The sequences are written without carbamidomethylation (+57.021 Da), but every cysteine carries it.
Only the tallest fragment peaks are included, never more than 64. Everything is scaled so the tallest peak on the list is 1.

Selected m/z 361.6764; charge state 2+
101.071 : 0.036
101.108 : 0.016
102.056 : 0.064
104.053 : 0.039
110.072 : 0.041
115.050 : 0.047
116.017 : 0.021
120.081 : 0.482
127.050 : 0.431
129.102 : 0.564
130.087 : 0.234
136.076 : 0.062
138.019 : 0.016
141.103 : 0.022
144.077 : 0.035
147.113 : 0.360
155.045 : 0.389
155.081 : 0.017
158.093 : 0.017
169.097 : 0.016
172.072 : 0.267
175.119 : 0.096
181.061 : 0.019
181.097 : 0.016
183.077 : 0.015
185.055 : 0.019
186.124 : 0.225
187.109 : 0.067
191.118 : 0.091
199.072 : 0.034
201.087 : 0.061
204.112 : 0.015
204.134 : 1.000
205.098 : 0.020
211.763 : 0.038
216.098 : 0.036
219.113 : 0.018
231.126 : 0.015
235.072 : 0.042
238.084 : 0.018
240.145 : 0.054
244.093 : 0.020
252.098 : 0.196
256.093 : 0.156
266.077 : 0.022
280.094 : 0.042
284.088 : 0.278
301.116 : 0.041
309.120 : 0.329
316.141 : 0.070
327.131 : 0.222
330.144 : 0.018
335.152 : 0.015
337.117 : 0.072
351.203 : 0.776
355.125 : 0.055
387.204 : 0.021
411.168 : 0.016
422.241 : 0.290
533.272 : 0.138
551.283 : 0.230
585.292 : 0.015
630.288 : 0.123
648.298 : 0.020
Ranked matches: {"GNEAFGK": "99%"}
Mods: none
Elemental formula: C31H47N9O11
Monoisotopic mass: 721.3395 Da
Error: -1.7 ppm
Share of listed intensity explained: 70%
Organism: Clostridioides difficile
Order taken from the database: G1-N2
Annotation:
101.071 : 0.036 "?"
101.108 : 0.016 "imm K"
102.056 : 0.064 "imm E"
104.053 : 0.039 "?"
110.072 : 0.041 "?"
115.050 : 0.047 "?"
116.017 : 0.021 "?"
120.081 : 0.482 "imm F"
127.050 : 0.431 "?"
129.102 : 0.564 "y1-H2O"
130.087 : 0.234 "y1-NH3"
136.076 : 0.062 "?"
138.019 : 0.016 "?"
141.103 : 0.022 "?"
144.077 : 0.035 "a2"
147.113 : 0.360 "y1"
155.045 : 0.389 "b2-NH3"
155.081 : 0.017 "?"
158.093 : 0.017 "?"
169.097 : 0.016 "?"
172.072 : 0.267 "b2"
175.119 : 0.096 "?"
181.061 : 0.019 "?"
181.097 : 0.016 "?"
183.077 : 0.015 "int. EA-H2O"
185.055 : 0.019 "?"
186.124 : 0.225 "y2-H2O"
187.109 : 0.067 "y2-NH3"
191.118 : 0.091 "int. AF-CO"
199.072 : 0.034 "?"
201.087 : 0.061 "int. EA"
204.112 : 0.015 "?"
204.134 : 1.000 "y2"
205.098 : 0.020 "int. FG"
211.763 : 0.038 "?"
216.098 : 0.036 "int. NE-CO"
219.113 : 0.018 "int. AF"
231.126 : 0.015 "?"
235.072 : 0.042 "?"
238.084 : 0.018 "?"
240.145 : 0.054 "?"
244.093 : 0.020 "int. NE"
252.098 : 0.196 "?"
256.093 : 0.156 "?"
266.077 : 0.022 "?"
280.094 : 0.042 "?"
284.088 : 0.278 "b3-NH3"
301.116 : 0.041 "b3"
309.120 : 0.329 "?"
316.141 : 0.070 "?"
327.131 : 0.222 "?"
330.144 : 0.018 "?"
335.152 : 0.015 "?"
337.117 : 0.072 "?"
351.203 : 0.776 "y3"
355.125 : 0.055 "b4-NH3"
387.204 : 0.021 "?"
411.168 : 0.016 "?"
422.241 : 0.290 "y4"
533.272 : 0.138 "y5-H2O"
551.283 : 0.230 "y5"
585.292 : 0.015 "?"
630.288 : 0.123 "?"
648.298 : 0.020 "y6-NH3"

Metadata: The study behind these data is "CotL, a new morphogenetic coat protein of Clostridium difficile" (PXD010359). The sample derives from Clostridioides difficile 630. Experimental condition: strain: 630; material: spores; extract: total spore proteins, urea 8 M. Protease for the digest: trypsin. How were the spectra acquired? On Q Exactive HF, using HCD.